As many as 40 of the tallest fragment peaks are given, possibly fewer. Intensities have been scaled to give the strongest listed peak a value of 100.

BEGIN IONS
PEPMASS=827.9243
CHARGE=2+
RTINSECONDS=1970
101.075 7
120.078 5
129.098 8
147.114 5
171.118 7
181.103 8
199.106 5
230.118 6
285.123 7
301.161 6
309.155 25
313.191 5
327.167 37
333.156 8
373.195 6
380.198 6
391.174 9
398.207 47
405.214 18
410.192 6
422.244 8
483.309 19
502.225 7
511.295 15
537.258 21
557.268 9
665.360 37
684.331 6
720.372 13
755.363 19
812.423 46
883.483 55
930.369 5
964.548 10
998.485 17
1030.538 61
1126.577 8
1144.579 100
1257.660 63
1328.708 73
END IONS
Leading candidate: PTQALNFAFKDQFK
How sure: near certain, 99%
Elemental formula: C78H115N19O21
Intensity explained: 85%
Peptide ends: one end was not made by the enzyme
Stretches of unproven order: P1-T2, Q12-F13
Peak identities: imm. F (120.078) | y1 (147.114) | a2 (171.118) | b2-H2O (181.103) | b2 (199.106) | int(TQ) (230.118) | b3-H2O (309.155) | int(QAL) (313.191) | b3 (327.167) | int(NFA) (333.156) | b4-H2O (380.198) | b4 (398.207) | y3-NH3 (405.214) | y3 (422.244) | b5 (511.295) | y4 (537.258) | y5 (665.360) | y12-NH3++ (720.372) | b7-NH3 (755.363) | y6 (812.423) | y7 (883.483) | y8 (1030.538) | y9-H2O (1126.577) | y9 (1144.579) | y10 (1257.660) | y11 (1328.708)

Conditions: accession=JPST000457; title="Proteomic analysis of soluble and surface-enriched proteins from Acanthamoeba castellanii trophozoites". Recorded for this sample: organism: Acanthamoeba castellanii; material: trophozoite cells; method: SDS-PAGE gel bands, nanoESI LC-MS/MS. Proteins were cut into peptides with trypsin.